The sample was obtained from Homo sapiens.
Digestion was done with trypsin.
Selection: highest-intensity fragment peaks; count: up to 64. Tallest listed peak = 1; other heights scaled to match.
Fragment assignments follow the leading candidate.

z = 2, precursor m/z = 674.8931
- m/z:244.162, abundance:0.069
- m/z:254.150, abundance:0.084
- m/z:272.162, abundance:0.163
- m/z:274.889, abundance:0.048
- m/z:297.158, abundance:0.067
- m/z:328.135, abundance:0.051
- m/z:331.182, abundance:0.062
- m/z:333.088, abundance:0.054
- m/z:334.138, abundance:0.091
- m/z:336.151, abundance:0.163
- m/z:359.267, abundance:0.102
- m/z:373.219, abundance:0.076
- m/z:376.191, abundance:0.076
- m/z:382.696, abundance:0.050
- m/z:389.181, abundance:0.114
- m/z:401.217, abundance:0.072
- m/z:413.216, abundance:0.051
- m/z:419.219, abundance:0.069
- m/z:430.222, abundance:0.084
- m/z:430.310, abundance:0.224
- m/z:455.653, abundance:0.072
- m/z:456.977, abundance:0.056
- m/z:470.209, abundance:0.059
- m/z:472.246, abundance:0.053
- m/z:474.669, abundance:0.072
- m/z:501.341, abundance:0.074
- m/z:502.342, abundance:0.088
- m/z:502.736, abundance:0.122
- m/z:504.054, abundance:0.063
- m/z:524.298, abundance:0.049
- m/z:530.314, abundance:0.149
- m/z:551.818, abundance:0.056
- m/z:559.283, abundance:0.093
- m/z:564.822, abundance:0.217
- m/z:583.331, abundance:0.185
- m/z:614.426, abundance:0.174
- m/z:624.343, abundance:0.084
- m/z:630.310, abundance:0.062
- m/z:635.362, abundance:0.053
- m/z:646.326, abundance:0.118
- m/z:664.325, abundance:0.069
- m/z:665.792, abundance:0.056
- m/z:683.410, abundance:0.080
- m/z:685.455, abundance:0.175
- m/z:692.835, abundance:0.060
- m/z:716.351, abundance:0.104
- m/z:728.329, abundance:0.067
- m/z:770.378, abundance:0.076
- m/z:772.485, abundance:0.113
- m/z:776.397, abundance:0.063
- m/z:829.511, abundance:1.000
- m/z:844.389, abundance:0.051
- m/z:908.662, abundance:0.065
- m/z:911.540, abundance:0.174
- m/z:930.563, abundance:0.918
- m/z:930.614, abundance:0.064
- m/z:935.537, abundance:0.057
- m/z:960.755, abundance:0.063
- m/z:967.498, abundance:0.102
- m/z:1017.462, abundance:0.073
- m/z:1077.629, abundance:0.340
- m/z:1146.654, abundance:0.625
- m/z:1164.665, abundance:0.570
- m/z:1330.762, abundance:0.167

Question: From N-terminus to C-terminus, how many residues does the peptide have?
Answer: Length: 14 residues.

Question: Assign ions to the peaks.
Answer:
* 359.267 = y3 +LVK
* 430.310 = y4 +A
* 501.341 = y5 +A
* 614.426 = y6 +L
* 685.455 = y7 +A
* 772.485 = y8 +S
* 829.511 = y9 +G
* 930.563 = y10 +T
* 1077.629 = y11 +F
* 1164.665 = y12 +S
* 272.162 = b3 +ALS
* 664.325 = b7
* 530.314 = y11-H2O(2+)
* 1146.654 = y12-H2O
* 254.150 = b3-H2O
* 401.217 = b4-H2O
* 559.283 = b6-H2O
* 646.326 = b7-H2O
* 244.162 = a3

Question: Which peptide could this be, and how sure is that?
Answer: ALSFTGSALAALVK
Confidence: 99%

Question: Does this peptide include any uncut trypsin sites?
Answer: There are none.

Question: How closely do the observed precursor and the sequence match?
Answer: The calculated m/z is 674.8954, so the error is -3.4 ppm.